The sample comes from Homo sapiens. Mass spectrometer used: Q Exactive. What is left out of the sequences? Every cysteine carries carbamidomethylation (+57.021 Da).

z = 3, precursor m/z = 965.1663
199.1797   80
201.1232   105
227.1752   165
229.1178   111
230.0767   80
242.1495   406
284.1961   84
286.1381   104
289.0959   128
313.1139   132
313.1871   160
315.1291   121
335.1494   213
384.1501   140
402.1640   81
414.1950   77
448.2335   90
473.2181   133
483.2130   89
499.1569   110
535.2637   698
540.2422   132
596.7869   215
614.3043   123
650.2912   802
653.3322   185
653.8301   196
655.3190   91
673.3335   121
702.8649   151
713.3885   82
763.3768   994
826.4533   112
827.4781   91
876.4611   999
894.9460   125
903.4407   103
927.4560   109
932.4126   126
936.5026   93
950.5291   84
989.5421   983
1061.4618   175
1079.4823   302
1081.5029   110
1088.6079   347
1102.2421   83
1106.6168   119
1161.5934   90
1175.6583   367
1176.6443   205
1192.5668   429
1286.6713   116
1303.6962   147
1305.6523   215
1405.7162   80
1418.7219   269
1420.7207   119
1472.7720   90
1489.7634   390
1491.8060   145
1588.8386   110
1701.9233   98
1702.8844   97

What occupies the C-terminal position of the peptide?
Arginine (R).

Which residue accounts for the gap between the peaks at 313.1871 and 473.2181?
Subtraction gives 160.0310, which matches the residue mass of cysteine (C) with carbamidomethylation (160.0306).

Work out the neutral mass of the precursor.
2892.477 Da; that is (m/z − 1.00728) times 3.

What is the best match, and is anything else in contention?
IQACSLSDGFIIVADQSVILLDSICR, 0.99

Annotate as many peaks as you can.
876.4611 [y7], 763.3768 [y6], 989.5421 [y8], 650.2912 [y5], 535.2637 [y4], 1192.5668 [b11], 242.1495 [b2], 1489.7634 [y13], 1088.6079 [y9], 1079.4823 [b10], 1418.7219 [y12], 1305.6523 [b12], 335.1494 [y2], 1061.4618 [b10-H2O], 227.1752 [internal-II], 313.1871 [b3], 1303.6962 [y11], 473.2181 [b4], 932.4126 [b9], 315.1291 [internal-ADQ], 673.3335 [b6], 1286.6713 [y11-NH3], 229.1178 [internal-LD], 1588.8386 [y14], 201.1232 [internal-SL], 286.1381 [internal-VAD], 1701.9233 [y15], 655.3190 [b6-H2O], 448.2335 [y3], 284.1961 [internal-IVA], 402.1640 [internal-ADQS], 199.1797 [internal-II-CO], 414.1950 [internal-VADQ]

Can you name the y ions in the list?
y2, y3, y4, y5, y6, y7, y8, y9, y11, y12, y13, y14 and y15.